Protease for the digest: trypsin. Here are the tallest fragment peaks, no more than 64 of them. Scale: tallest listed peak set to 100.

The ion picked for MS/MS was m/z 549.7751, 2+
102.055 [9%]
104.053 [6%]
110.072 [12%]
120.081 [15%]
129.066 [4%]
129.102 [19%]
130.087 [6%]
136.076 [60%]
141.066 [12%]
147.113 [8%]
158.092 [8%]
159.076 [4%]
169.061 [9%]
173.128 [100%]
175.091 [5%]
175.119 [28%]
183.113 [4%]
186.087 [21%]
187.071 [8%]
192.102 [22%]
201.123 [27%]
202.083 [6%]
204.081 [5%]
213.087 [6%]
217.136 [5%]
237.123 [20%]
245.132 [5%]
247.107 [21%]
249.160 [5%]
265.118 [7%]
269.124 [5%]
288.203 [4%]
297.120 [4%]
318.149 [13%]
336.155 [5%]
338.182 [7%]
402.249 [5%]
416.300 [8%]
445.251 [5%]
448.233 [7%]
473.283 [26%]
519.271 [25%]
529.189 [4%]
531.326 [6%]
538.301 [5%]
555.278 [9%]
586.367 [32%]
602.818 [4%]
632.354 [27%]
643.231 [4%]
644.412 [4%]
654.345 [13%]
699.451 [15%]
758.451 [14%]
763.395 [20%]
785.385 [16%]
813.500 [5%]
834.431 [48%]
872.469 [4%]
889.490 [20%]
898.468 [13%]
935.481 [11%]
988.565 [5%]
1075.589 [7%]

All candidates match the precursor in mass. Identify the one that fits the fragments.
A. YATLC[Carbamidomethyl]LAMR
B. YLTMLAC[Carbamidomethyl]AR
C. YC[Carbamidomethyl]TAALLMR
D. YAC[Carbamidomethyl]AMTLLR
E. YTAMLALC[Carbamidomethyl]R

(E)
The number of matched b and y ions is 4 for A, 2 for B, 2 for C, 3 for D and 9 for E.

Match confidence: near certain
Identified fragments: M immonium 104.05, Y immonium 136.08, y1-NH3 158.09, y1 175.12, a2 237.12, b2-H2O 247.11, b2 265.12, b3 336.16, y3 448.23, y4 519.27, y5 632.35, y6 763.40, y7 834.43, y8 935.48
Further peaks fit a co-eluting peptide: ANAGEESVMNLDKLR/3 at m/z 549.61, with b2 186.09, y2 288.20, y3 416.30, y4 531.33, y5 644.41, y6 758.45, y7 889.49, y8 988.57, y9 1075.59